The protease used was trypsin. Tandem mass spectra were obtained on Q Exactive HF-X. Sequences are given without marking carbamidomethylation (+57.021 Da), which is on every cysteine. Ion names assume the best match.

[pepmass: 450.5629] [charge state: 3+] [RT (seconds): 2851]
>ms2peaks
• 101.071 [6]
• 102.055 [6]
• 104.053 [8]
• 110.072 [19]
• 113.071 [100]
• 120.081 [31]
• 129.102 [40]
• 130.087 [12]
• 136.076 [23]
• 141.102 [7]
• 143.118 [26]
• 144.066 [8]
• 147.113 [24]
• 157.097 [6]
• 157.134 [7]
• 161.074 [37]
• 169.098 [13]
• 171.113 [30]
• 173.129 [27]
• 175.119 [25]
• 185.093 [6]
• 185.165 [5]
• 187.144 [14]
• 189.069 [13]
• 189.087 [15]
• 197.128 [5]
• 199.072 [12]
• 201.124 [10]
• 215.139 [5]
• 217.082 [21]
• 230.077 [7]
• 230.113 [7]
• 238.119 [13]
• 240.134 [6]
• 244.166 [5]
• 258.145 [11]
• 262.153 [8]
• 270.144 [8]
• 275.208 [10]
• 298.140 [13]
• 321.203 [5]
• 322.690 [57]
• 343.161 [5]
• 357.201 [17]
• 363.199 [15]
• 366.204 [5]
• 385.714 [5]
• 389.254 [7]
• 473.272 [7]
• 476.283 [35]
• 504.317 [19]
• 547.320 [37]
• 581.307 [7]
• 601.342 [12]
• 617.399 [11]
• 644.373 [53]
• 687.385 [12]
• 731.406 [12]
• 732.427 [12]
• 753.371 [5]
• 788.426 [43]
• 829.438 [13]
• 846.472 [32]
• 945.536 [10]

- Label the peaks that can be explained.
  147.113 → y1 +K
275.208 → y2 +K
504.317 → y4 +TQ
617.399 → y5 +I
732.427 → y6 +D
846.472 → y7 +N
945.536 → y8 +V
473.272 → y8(2+)
581.307 → y10(2+) +DT
189.069 → b2 +GM
129.102 → y1-H2O
130.087 → y1-NH3
829.438 → y7-NH3
161.074 → a2
101.071 → imm. Q
104.053 → imm. M

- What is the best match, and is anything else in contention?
  GMDTVNDITQKK
Estimated confidence: 0.99
Competing matches: none close

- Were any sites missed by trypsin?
  1, namely after K11.